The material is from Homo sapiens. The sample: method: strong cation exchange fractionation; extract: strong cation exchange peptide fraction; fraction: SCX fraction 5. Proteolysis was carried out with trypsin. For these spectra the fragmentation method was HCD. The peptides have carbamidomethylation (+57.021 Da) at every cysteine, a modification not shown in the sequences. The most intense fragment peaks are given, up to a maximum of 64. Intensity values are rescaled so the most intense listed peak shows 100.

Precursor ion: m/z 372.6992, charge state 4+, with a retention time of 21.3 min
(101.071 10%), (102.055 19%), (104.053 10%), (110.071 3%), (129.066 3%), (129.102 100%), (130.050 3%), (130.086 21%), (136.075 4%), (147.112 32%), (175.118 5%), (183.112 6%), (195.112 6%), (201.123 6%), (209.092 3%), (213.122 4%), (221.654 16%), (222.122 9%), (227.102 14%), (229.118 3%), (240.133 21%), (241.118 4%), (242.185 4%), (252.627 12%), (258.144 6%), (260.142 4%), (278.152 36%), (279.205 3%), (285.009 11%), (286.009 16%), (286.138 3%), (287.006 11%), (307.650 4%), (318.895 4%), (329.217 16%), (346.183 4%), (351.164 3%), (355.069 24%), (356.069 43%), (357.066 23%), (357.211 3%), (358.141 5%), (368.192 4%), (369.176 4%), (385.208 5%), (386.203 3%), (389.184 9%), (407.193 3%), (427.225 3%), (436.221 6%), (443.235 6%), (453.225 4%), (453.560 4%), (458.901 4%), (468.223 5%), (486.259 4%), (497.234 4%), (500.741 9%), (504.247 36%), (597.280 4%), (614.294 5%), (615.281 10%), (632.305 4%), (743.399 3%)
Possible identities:
  IKEVEEKQPEMK	99%
Backbone bonds with an ion: 7 of 11; Protein: Proline-rich protein 12 (PRR12, Q9ULL5); Location: 1267-1278
Assignments:
101.07 → imm(Q)
102.06 → imm(E)
104.05 → imm(M)
129.10 → y1-H2O+
130.09 → y1-NH3+
147.11 → y1+
242.19 → b2+
252.63 → y4++
260.14 → y2-H2O+
278.15 → y2+
307.65 → y5-H2O++
357.21 → int KEV
358.14 → int PEM
368.19 → precursor-H2O++++
386.20 → int EKQ
389.18 → y3-H2O+
407.19 → y3+
436.22 → y7-H2O++
458.90 → y11+++
500.74 → y8-H2O++
504.25 → y4+
614.29 → y5-H2O+
615.28 → y5-NH3+
632.31 → y5+